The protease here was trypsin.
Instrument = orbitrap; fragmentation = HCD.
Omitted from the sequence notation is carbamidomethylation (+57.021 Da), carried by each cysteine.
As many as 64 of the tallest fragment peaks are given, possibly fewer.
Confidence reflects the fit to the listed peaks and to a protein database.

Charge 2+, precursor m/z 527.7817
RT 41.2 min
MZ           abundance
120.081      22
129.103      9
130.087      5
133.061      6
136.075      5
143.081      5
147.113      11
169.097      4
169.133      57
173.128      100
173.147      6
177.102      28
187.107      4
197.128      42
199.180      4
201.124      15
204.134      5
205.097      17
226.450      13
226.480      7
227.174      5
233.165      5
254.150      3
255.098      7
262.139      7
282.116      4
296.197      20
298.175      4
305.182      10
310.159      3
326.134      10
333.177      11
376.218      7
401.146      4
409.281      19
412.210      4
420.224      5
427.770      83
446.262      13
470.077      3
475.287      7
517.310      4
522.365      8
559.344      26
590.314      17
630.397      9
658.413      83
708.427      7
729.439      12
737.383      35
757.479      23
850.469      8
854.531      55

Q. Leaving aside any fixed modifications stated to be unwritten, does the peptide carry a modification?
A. The answer is no.

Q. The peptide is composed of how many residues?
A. It contains 10 residues.

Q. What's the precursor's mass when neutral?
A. Computed: 1053.549 Da. Method: (m/z − 1.00728) × 2.

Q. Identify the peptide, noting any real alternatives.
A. GFIFDVATGK (confidence 99%)

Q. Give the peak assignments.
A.
  737.383 y7
  177.102 a2
  120.081 imm F
  590.314 y6
  205.097 b2
  147.113 y1
  305.182 y3
  129.103 y1-H2O
  850.469 y8
  475.287 y5
  376.218 y4
  204.134 y2
  130.087 y1-NH3
  187.107 y2-NH3
Further peaks fit a co-eluting peptide: SLPVVLIADK (2+), giving b2 201.124, y2 262.139, b3 298.175, y3 333.177, y4 446.262, y5 559.344, y6 658.413, y7 757.479, y8 854.531